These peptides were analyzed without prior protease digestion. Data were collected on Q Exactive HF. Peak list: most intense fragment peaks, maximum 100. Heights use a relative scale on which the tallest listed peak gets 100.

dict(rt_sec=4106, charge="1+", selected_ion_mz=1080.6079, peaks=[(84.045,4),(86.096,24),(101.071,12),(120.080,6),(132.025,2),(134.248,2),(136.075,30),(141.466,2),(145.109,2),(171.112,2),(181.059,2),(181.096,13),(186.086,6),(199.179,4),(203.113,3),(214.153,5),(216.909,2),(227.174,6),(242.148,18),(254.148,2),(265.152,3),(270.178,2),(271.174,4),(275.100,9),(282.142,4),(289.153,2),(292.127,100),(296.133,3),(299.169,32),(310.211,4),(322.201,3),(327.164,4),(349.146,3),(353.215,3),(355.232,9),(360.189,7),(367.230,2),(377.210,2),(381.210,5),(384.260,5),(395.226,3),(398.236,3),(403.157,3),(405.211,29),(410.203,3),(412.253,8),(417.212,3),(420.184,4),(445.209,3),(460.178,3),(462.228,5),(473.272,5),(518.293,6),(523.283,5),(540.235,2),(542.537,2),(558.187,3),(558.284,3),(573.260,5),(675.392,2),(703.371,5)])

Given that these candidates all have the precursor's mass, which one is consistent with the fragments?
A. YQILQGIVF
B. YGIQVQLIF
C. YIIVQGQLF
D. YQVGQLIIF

A
Series b and y, matched ions: 5 for A, 1 for B, 0 for C and 1 for D.

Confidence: 0.98
Fragment matches: 292.127 b_2, 299.169 int. LQG, 136.075 Y immonium, 405.211 b_3, 86.096 L/I immonium, 242.148 int. QI, 101.071 Q immonium, 355.232 int. QIL, 412.253 int. ILQG, 227.174 int. IL, 120.080 F immonium, 186.086 int. QG, 518.293 b_4, 703.371 b_6, 214.153 int. QI-CO, 84.045 Q-NH3 immonium, 199.179 int. IL-CO, 398.236 int. QGIV, 265.152 y_2, 377.210 a_3, 270.178 int. GIV, 171.112 int. GI